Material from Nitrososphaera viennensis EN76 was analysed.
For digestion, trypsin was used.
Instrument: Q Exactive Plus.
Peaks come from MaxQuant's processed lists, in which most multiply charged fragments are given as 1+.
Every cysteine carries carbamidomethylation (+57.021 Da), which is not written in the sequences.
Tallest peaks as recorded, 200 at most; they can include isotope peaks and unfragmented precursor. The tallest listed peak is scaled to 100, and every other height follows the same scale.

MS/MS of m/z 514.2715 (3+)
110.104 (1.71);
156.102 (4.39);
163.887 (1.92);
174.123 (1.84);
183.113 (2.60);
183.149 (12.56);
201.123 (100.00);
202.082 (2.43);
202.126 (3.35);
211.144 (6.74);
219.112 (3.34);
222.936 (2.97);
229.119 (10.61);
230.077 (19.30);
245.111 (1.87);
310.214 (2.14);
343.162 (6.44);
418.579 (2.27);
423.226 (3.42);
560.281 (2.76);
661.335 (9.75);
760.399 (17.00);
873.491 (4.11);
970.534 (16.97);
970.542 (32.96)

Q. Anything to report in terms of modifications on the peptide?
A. Modifications to report: none.

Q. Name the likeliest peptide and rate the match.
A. {"DLNDLPIVTHFEK": "very high, 99%"}

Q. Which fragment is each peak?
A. a2 at 201.123, internal ND at 230.077, y6 at 760.399, y8 at 970.534, internal LP-CO at 183.149, b2 at 229.119, y5 at 661.335, internal LP at 211.144, b3 at 343.162, y7 at 873.491, y3 at 423.226, a2 iso1 at 202.126, y4 at 560.281, internal ND-CO at 202.082, internal PIV at 310.214

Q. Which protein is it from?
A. Anhydromevalonate phosphate decarboxylase (NVIE_013060, A0A060HPR1), residues 125 to 137.